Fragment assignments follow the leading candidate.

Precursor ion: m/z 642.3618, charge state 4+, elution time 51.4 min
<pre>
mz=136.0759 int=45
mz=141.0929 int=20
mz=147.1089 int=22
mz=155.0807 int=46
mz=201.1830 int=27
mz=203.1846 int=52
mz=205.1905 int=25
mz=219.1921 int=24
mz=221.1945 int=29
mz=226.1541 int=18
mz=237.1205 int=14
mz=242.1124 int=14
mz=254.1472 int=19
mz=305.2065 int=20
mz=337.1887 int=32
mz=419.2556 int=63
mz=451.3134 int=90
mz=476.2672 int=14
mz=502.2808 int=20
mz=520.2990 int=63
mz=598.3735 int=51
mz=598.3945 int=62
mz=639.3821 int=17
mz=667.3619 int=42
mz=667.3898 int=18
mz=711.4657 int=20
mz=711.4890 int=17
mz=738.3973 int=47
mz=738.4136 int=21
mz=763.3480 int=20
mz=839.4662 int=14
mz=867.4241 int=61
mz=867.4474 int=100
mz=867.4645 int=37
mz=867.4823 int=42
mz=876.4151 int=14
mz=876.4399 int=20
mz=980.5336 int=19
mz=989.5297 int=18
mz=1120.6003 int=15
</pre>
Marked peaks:
Imm-Y: 136.0759
internal PG: 155.0807
internal SPG: 242.1124
internal PGV: 254.1472
b1: 419.2556
y1: 451.3134
b2: 520.2990
y2: 598.3945
a3: 639.3821
b3: 667.3619
y3: 711.4657
b4: 738.4136
b5: 867.4474
b6: 980.5336
b8-H2O: 1120.6003
Candidate sequences:
  (itraq8)-NTFAEITGLSPGVTYLFK(itraq8), probability 0.99
PTMs: an iTRAQ 8-plex tag on the N-terminus and an iTRAQ 8-plex tag on K18
Calculated mass: 2565.4304 Da
Precursor error: -4.8 ppm
Share of listed intensity explained: 48%
Cleavages seen: 9 of 17
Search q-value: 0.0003
From protein: Fibronectin (Fn1, P11276)
Residues: 958-975
Taxon: Mus musculus
Observed mass: 2565.418 Da
Order taken from the database: T7-Y15

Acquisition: The material is from Mus musculus. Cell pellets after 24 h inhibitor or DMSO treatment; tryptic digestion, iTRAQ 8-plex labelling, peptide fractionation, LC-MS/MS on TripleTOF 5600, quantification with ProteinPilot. Sample conditions: material: cultured fibroblast cells; time: 24 h treatment; medium: DMEM with 10% fetal bovine serum; mixed in run: normal NIH-3T3 and Ras-transformed NIH-3T3 cells treated with vehicle (DMSO), geldanamycin, PU-H71 or pochoxime A. Protease for the digest: trypsin. Measurements were performed with TripleTOF 5600 as the instrument.